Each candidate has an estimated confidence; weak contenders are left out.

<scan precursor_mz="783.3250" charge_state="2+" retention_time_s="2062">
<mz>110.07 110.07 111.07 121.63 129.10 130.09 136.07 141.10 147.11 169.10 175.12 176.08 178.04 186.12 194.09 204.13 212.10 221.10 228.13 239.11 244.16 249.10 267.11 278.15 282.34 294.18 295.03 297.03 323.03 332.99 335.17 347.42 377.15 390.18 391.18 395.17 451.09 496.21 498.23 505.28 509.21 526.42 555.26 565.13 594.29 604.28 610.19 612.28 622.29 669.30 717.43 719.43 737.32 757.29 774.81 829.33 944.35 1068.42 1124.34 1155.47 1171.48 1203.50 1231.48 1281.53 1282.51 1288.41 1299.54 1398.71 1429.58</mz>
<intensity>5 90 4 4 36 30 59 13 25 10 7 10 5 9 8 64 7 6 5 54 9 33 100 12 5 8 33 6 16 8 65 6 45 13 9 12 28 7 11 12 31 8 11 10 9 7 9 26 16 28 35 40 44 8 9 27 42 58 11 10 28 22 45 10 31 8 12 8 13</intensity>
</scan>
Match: HEQNIDC(cam)GGGYM(cam)K - 70% or HEQNIDC(cam)GGGYMK(cam) - 5%
The peaks do not settle the modification site.
Observed mass: 1564.635 Da
Peak annotations (best match):
ion	m/z
y1	147.11
y2	335.17
y3	498.23
y4	555.26
y5	612.28
y6	669.30
y7	829.33
y8	944.35
y10	1171.48
y11	1299.54
b2	267.11
b3	395.17
b4	509.21
b5	622.29
b6	737.32
b10	1068.42
b11	1231.48
y1-H2O	129.10
y1-NH3	130.09
y11-H2O	1281.53
y11-NH3	1282.51
b2-H2O	249.10
b3-H2O	377.15
b5-H2O	604.28
a2	239.11
prec-NH3^2	774.81
internal-NI	228.13
Imm-H	110.07
Imm-Y	136.07

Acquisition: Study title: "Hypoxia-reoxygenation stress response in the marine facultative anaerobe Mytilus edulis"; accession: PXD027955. The sample was sourced from Mytilus edulis. Sample conditions: material: digestive gland mitochondria; extract: phosphoprotein enrichment; treatment: hypoxia-reoxygenation (10 min anoxia, 15 min reoxygenation). The protease used was trypsin. MS used: Q Exactive.